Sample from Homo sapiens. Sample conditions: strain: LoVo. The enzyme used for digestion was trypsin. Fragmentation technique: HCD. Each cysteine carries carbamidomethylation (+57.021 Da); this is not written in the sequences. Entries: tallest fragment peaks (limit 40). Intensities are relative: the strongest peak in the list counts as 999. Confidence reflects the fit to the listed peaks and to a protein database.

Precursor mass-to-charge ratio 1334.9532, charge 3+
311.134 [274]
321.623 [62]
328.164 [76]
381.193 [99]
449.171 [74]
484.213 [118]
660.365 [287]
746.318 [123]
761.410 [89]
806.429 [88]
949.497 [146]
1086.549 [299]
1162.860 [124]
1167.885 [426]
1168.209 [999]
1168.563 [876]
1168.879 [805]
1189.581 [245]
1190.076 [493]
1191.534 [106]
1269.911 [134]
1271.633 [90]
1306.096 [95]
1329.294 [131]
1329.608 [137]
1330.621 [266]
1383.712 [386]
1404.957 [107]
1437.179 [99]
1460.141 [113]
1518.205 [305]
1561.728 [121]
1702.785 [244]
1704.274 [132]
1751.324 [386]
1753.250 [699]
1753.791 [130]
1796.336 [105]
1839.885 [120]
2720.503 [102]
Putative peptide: QAQSSPPWSYDQSYPSYLSQMTSPSIHSTTPLSSTR, good
Elemental formula: C174H260N46O61S; Cleavages seen: 9 of 35; Organism: Homo sapiens; Neutral mass: 4001.838 Da
Peak labels:
311.134 [274] <b3-NH3>
321.623 [62] <n/a>
328.164 [76] <b3>
381.193 [99] <int PPW>
449.171 [74] <n/a>
484.213 [118] <b5-H2O>
660.365 [287] <y6>
746.318 [123] <n/a>
761.410 [89] <y7>
806.429 [88] <n/a>
949.497 [146] <y9>
1086.549 [299] <y10>
1162.860 [124] <n/a>
1167.885 [426] <n/a>
1168.209 [999] <n/a>
1168.563 [876] <n/a>
1168.879 [805] <n/a>
1189.581 [245] <y22^2+>
1190.076 [493] <y22^2+ M+1>
1191.534 [106] <n/a>
1269.911 [134] <n/a>
1271.633 [90] <n/a>
1306.096 [95] <y24-NH3^2+>
1329.294 [131] <prec-NH3^3+>
1329.608 [137] <n/a>
1330.621 [266] <n/a>
1383.712 [386] <y13>
1404.957 [107] <n/a>
1437.179 [99] <n/a>
1460.141 [113] <n/a>
1518.205 [305] <n/a>
1561.728 [121] <n/a>
1702.785 [244] <y30^2+>
1704.274 [132] <n/a>
1751.324 [386] <y31^2+>
1753.250 [699] <n/a>
1753.791 [130] <n/a>
1796.336 [105] <n/a>
1839.885 [120] <n/a>
2720.503 [102] <n/a>